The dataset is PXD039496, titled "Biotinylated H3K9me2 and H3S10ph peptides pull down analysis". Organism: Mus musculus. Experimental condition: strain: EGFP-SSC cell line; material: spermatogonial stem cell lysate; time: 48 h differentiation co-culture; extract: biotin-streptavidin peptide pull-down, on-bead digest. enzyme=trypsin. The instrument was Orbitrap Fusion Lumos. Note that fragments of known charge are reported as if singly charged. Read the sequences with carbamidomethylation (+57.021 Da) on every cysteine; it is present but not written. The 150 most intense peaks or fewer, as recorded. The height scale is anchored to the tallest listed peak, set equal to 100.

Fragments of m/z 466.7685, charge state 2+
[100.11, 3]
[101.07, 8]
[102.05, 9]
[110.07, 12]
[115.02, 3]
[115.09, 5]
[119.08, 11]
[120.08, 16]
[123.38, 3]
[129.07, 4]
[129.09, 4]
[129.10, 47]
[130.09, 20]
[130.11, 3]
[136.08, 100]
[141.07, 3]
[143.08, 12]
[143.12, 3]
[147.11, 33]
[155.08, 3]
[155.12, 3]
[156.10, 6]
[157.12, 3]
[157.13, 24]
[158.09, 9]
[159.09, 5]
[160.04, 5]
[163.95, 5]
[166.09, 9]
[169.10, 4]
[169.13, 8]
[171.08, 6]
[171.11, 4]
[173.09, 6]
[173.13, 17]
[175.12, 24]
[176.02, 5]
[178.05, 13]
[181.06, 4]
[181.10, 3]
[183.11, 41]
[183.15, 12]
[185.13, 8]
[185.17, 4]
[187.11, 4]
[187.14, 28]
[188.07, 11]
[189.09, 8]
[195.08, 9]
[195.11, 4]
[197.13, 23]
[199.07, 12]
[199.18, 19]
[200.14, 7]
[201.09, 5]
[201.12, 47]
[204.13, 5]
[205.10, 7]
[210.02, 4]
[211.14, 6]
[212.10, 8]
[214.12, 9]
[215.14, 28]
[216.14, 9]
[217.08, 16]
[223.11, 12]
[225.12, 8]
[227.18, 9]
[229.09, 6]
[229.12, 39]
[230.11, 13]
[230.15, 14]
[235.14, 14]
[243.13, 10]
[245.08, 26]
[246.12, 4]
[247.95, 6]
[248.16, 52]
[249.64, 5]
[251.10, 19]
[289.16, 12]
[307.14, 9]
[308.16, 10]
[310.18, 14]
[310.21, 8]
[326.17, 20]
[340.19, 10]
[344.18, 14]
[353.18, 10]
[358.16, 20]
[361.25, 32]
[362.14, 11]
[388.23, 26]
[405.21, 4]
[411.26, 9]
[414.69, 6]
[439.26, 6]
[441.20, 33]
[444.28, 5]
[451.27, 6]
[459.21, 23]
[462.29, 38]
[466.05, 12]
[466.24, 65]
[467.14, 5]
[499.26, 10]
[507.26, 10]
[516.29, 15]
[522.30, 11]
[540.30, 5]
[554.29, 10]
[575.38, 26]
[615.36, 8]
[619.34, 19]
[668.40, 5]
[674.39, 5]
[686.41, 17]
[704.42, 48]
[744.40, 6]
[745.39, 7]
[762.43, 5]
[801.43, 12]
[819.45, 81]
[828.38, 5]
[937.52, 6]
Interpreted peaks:
* 147.11 = y1 +K
* 248.16 = y2 +T
* 361.25 = y3 +L
* 462.29 = y4 +T
* 575.38 = y5 +L
* 704.42 = y6 +E
* 819.45 = y7 +D
* 229.12 = b2 +LD
* 358.16 = b3 +E
* 129.10 = y1-H2O
* 130.09 = y1-NH3
* 230.15 = y2-H2O
* 444.28 = y4-H2O
* 686.41 = y6-H2O
* 801.43 = y7-H2O
* 554.29 = b5-H2O
* 201.12 = a2
* 326.17 = int(ELT-H2O)
* 344.18 = int(ELT)
* 459.21 = int(DELT)
* 102.05 = imm(E)
* 130.11 = y1-H2O isotope
Sequence: LDELTLTK 99%
Mass error: -0.2 ppm
Matched intensity: 35%
Bonds covered: 7 of 7
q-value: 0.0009
Order not fixed by the main ion series: none